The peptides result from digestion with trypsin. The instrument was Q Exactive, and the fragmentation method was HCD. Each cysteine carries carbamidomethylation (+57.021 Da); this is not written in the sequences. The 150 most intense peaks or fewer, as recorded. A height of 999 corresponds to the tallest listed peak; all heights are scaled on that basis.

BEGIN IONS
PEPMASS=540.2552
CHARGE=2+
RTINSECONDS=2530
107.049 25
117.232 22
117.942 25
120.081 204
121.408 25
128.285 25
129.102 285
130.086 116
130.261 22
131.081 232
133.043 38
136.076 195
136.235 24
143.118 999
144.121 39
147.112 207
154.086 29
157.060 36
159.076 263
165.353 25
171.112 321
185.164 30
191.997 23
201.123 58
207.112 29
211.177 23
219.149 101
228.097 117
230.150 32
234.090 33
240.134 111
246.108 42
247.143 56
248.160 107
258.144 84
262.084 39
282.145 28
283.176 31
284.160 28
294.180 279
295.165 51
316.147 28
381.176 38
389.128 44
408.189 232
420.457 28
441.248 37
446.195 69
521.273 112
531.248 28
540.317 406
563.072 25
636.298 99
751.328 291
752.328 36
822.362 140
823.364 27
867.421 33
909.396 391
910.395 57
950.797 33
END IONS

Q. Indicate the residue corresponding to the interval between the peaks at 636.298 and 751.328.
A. Taking the difference yields 115.030, in agreement with aspartate (D), residue mass 115.027.

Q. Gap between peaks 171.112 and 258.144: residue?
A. The interval measures 87.032 and matches serine (S), residue mass 87.032.

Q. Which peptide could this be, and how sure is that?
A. GLSADDICTK, 99%

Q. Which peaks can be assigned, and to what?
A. 143.118 [a2], 909.396 [y8], 171.112 [b2], 751.328 [y6], 129.102 [y1-H2O], 159.076 [SA internal], 408.189 [y3], 131.081 [SA-CO internal], 147.112 [y1], 822.362 [y7], 130.086 [y1-NH3], 521.273 [y4], 240.134 [b3-H2O], 248.160 [y2], 636.298 [y5], 258.144 [b3], 446.195 [y8-H2O^2], 201.123 [LS internal], 910.395 [y8 13C], 389.128 [SADD internal], 262.084 [CT internal], 144.121 [a2 13C], 133.043 [C(cam) immonium], 752.328 [y6 13C], 234.090 [CT-CO internal], 230.150 [a3], 531.248 [p-H2O^2], 823.364 [y7 13C]

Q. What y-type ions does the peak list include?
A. y1, y2, y3, y4, y5, y6, y7 and y8.

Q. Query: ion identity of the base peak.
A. At m/z 143.118: a2, corresponding to the first 2 residues (GL), charge 1+, minus CO.

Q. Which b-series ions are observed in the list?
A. b2 and b3.

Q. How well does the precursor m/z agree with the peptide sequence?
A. Error -0.6 ppm vs. calculated m/z 540.2555.